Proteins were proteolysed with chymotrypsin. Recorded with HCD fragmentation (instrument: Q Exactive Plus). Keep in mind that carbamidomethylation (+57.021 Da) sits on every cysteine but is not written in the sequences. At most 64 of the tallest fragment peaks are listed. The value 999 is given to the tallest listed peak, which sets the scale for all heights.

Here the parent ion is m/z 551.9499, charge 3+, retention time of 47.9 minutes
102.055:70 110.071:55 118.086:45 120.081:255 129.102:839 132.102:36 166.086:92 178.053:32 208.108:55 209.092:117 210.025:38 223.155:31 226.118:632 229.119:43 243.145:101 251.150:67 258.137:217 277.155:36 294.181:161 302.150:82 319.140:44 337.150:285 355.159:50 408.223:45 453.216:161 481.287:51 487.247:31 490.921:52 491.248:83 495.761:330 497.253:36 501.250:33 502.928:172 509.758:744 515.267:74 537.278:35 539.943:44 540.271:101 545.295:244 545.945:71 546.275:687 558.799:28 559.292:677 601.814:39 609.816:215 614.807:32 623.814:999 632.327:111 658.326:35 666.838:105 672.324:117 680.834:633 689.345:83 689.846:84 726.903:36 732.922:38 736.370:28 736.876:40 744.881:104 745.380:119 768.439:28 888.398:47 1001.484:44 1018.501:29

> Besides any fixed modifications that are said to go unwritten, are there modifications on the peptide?
None.

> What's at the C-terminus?
F, phenylalanine.

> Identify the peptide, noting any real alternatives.
1. RSRDMTTGIVENKF 99%

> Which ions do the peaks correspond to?
immonium E at 102.055 | immonium F at 120.081 | y1 at 166.086 | VE internal at 229.119 | NK internal at 243.145 | b4++ at 258.137 | y2-NH3 at 277.155 | y2 at 294.181 | y3 at 408.223 | b8++ at 453.216 | y9-H2O++ at 495.761 | b4-H2O at 497.253 | b9++ at 509.758 | b4 at 515.267 | parent-H2O+++ at 545.945 | parent-NH3+++ at 546.275 | b10++ at 559.292 | b11-H2O++ at 614.807 | b11++ at 623.814 | b12-NH3++ at 672.324 | b12++ at 680.834 | b13-NH3++ at 736.370 | b13-NH3++ isotope at 736.876 | b13++ at 744.881 | b13++ isotope at 745.380 | b8-NH3 at 888.398 | b9-NH3 at 1001.484 | b9 at 1018.501

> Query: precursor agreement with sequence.
The error is -1.6 ppm relative to the theoretical m/z of 551.9508.

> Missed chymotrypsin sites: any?
No missed sites.

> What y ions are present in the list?
y1, y2 and y3.

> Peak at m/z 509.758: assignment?
The ion at m/z 509.758 is b9++, corresponding to the first 9 residues (RSRDMTTGI), charge 2+.